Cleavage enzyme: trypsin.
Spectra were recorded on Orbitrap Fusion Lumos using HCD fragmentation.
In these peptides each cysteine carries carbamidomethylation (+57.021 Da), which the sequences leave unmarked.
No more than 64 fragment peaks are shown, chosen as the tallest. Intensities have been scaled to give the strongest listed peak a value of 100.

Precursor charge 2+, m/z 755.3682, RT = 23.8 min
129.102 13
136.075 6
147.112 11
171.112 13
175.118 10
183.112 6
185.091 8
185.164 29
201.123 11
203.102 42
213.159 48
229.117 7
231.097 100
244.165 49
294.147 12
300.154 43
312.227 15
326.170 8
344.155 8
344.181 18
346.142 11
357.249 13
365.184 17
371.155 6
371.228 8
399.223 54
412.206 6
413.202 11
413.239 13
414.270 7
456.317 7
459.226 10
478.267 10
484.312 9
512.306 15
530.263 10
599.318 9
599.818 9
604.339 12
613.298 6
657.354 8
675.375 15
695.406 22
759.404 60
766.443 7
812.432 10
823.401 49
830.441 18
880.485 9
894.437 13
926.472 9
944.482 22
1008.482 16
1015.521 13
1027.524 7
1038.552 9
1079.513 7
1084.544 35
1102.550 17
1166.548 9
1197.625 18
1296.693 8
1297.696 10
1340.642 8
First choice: TELSANAPTM(+15.99)IAM(+15.99)K
P(correct): 0.99
PTMs: oxidation on M10 and oxidation on M13; Share of listed intensity explained: 47%; Bonds covered: 10 of 13; Measured neutral mass: 1508.722 Da; Stretches of unproven order: T1-E2, P8-M10
Fragment ions: 129.102 is y_1-H2O, 147.112 is y_1, 203.102 is a_2, 231.097 is b_2, 294.147 is y_2, 326.170 is b_3-H2O, 344.155 is int. SANA, 344.181 is b_3, 346.142 is int. PTM(+15.99), 365.184 is y_3, 412.206 is y_7^2, 413.202 is b_4-H2O, 414.270 is y_4-CH4SO, 459.226 is int. PTM(+15.99)I, 478.267 is y_4, 530.263 is int. PTM(+15.99)IA, 759.404 is y_7-CH4SO, 823.401 is y_7, 830.441 is y_8-CH4SO, 894.437 is y_8, 944.482 is y_9-CH4SO, 1008.482 is y_9, 1015.521 is y_10-CH4SO, 1079.513 is y_10, 1102.550 is y_11-CH4SO, 1166.548 is y_11